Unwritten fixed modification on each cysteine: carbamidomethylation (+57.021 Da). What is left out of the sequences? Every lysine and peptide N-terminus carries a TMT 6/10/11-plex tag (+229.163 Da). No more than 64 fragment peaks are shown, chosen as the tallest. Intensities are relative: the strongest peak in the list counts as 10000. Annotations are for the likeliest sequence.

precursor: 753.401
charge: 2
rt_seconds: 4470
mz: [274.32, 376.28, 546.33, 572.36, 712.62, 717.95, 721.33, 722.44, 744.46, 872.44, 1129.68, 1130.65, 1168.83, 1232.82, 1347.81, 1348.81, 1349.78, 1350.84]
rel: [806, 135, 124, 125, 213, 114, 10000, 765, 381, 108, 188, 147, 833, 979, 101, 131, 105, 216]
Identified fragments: [(274.32, "y2"), (1232.82, "b10")]
ID: M(ox)SGLGANLQDVR
Match confidence: high
Modifications: oxidation on M1 | Chemical formula: C59[13C]4H109N18[15N]O21S | Calculated monoisotopic mass: 1504.7871 Da | Backbone bonds with an ion: 1 of 11 | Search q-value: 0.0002 | Taxon: Paratrimastix pyriformis | Precursor neutral mass: 1504.787 Da | Order not shown by the fragments: M1-D10, V11-R12

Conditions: Sample source (organism): Paratrimastix pyriformis. The protein sample was treated with trypsin for digestion. The fragmentation method was CID, and the measurements were made on Orbitrap Fusion. MS2 resolution: low (0.5 m/z tolerance).